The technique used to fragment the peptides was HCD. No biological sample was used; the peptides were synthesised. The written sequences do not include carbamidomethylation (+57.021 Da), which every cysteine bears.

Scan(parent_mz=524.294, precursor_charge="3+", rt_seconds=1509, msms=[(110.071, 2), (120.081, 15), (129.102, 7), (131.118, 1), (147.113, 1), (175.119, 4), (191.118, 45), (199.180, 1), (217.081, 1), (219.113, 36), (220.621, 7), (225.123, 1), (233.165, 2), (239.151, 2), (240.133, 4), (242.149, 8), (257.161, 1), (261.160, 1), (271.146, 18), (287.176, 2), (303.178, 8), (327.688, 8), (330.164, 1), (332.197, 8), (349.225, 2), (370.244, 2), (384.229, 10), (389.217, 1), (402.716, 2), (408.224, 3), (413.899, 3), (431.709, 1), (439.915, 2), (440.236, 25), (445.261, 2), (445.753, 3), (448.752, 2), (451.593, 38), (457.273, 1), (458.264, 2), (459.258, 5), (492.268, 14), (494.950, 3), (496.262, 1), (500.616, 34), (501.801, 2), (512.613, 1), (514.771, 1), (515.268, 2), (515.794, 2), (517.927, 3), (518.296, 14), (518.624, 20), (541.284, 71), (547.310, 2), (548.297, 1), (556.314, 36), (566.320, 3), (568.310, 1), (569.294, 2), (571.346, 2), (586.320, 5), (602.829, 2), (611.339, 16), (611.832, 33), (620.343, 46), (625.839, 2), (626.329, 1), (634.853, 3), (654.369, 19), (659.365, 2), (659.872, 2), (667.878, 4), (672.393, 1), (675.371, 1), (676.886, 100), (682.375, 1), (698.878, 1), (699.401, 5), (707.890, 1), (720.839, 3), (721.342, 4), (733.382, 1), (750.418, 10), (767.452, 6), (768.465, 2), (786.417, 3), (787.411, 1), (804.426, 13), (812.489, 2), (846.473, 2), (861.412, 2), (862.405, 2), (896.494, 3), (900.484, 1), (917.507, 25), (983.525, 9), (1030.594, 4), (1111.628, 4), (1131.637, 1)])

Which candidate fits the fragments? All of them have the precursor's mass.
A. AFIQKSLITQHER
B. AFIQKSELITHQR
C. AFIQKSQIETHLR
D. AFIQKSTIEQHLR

B
Matches (b and y ions) = 15 for A, 31 for B, 14 for C and 16 for D.

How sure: near certain, 99%
Marked peaks: [(175.119, "y1"), (303.178, "y2"), (440.236, "y3"), (220.621, "y3^2"), (541.284, "y4"), (271.146, "y4^2"), (654.369, "y5"), (327.688, "y5^2"), (767.452, "y6"), (384.229, "y6^2"), (896.494, "y7"), (448.752, "y7^2"), (983.525, "y8"), (492.268, "y8^2"), (1111.628, "y9"), (556.314, "y9^2"), (620.343, "y10^2"), (413.899, "y10^3"), (676.886, "y11^2"), (451.593, "y11^3"), (750.418, "y12^2"), (500.616, "y12^3"), (219.113, "b2"), (332.197, "b3"), (804.426, "b7"), (402.716, "b7^2"), (917.507, "b8"), (459.258, "b8^2"), (1030.594, "b9"), (515.794, "b9^2"), (1131.637, "b10"), (566.320, "b10^2"), (634.853, "b11^2"), (698.878, "b12^2"), (547.310, "y9-H2O^2"), (611.339, "y10-H2O^2"), (611.832, "y10-NH3^2"), (667.878, "y11-H2O^2"), (786.417, "b7-H2O"), (900.484, "b8-NH3"), (191.118, "a2"), (518.296, "precursor-H2O^3"), (518.624, "precursor-NH3^3"), (217.081, "internal-SE"), (233.165, "internal-FI-CO"), (242.149, "internal-IQ"), (257.161, "internal-QK"), (261.160, "internal-FI"), (330.164, "internal-SEL"), (370.244, "internal-IQK"), (389.217, "internal-FIQ"), (110.071, "H immonium"), (120.081, "F immonium")]